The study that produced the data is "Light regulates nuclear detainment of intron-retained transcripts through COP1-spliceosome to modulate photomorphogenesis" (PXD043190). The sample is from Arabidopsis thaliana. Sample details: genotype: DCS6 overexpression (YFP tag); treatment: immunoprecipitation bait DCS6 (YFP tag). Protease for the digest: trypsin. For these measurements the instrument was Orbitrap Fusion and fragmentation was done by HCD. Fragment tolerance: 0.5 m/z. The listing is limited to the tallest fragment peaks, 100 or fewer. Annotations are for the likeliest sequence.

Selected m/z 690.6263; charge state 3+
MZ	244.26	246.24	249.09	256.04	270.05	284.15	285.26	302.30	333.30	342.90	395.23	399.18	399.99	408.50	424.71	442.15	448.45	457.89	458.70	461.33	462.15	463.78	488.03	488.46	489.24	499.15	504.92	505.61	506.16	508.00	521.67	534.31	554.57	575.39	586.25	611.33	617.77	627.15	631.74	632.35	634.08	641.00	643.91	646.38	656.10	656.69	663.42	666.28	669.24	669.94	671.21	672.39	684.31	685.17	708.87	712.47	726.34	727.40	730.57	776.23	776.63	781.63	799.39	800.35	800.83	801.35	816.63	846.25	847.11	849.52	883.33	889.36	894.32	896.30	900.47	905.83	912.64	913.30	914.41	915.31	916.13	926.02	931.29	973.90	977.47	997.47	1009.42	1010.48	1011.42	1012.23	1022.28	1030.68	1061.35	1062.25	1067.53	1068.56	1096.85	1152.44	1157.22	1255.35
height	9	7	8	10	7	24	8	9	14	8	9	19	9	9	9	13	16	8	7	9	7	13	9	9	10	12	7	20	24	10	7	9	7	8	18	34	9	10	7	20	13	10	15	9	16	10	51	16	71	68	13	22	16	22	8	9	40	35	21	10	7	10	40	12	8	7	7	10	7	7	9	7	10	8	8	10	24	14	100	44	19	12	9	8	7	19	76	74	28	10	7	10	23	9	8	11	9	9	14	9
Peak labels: b2 or y2-18 (244.26), b6^2 (342.90), b8^2 (457.89), y4 (611.33), b6 (684.31), y5 (726.34), b12^2 (730.57), b7 (799.39), b7 13C (800.35), b8 (914.41), b8 13C (915.31), y7 (1009.42), b9 (1061.35), b9 13C (1062.25)
Peptide: SRDEPVDDM[+15.9949]PWDYWSR
Probability correct: 0.99
Modifications: oxidation on M9 | Monoisotopic mass: 2068.8585 Da | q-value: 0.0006 | Precursor neutral mass: 2068.857 Da